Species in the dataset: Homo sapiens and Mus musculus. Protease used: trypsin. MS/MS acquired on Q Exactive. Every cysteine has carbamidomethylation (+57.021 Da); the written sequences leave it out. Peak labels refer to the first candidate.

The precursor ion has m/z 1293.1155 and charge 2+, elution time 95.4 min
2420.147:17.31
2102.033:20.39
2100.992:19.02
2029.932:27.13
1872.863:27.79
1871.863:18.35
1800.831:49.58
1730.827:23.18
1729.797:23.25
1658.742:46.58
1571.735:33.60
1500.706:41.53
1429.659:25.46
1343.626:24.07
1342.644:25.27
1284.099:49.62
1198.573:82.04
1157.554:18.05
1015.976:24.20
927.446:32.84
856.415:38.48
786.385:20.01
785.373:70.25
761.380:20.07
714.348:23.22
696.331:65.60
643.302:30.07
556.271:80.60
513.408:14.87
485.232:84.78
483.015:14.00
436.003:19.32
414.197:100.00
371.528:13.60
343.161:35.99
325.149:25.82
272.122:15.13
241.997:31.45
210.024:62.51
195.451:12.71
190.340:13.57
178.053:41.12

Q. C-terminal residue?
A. Arginine, R.

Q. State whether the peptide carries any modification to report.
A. Yes: acetylation on the N-terminus.

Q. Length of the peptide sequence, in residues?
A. Length: 31 residues.

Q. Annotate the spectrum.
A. y8 at 761.380 | y13 at 1198.573 | y15 at 1342.644 | y16 at 1429.659 | y17 at 1500.706 | y18 at 1571.735 | y18^2+ at 786.385 | y19 at 1658.742 | y20 at 1729.797 | y21 at 1800.831 | y22 at 1871.863 | y24 at 2029.932 | y25 at 2100.992 | y28^2+ at 1157.554 | b3 at 272.122 | b4 at 343.161 | b5 at 414.197 | b6 at 485.232 | b7 at 556.271 | b8 at 643.302 | b9 at 714.348 | b10 at 785.373 | b11 at 856.415 | b12 at 927.446 | b4-H2O at 325.149 | b9-H2O at 696.331 | prec-H2O^2+ at 1284.099 | y22 isotope at 1872.863

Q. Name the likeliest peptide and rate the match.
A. (ac)-AASAAAASAAAASAASGSPGPGEGSAGGEKR (secure, 99%)

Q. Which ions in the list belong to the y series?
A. y8, y13, y15, y16, y17, y18, y19, y20, y21, y22, y24, y25 and y28.

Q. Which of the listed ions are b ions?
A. b3, b4, b5, b6, b7, b8, b9, b10, b11 and b12.